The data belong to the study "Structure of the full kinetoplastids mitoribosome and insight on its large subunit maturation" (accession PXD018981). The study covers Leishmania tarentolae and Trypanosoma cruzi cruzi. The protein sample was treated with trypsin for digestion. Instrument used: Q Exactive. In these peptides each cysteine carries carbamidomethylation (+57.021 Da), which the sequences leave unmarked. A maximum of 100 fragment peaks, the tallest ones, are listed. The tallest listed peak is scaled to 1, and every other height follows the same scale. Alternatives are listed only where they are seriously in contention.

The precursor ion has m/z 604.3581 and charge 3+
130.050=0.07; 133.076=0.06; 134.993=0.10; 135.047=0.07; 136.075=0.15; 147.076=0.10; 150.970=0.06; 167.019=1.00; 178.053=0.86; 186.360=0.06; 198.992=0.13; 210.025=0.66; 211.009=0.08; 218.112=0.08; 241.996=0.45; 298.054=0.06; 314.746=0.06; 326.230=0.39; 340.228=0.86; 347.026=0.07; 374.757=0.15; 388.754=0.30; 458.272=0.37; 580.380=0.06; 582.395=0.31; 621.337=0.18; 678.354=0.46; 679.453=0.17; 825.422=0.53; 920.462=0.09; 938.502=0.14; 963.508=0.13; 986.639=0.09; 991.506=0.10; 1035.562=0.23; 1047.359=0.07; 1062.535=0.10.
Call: LGLKAVPPPLFGYPVSR
P(correct): 99%
Molecular formula: C88H139N21O20
Monoisotopic mass: 1810.0505 Da
Precursor mass error: +1.1 ppm
Intensity explained: 43%
Cleavages seen: 8 of 16
Stretches of unproven order: L1-V6, P14-R17
What each peak is: {"Y immonium": 136.075, "b7++": 340.228, "b8++": 388.754, "y4": 458.272, "b6": 582.395, "y5": 621.337, "y6": 678.354, "b7": 679.453, "y7": 825.422, "y8": 938.502, "b10": 986.639, "y9": 1035.562}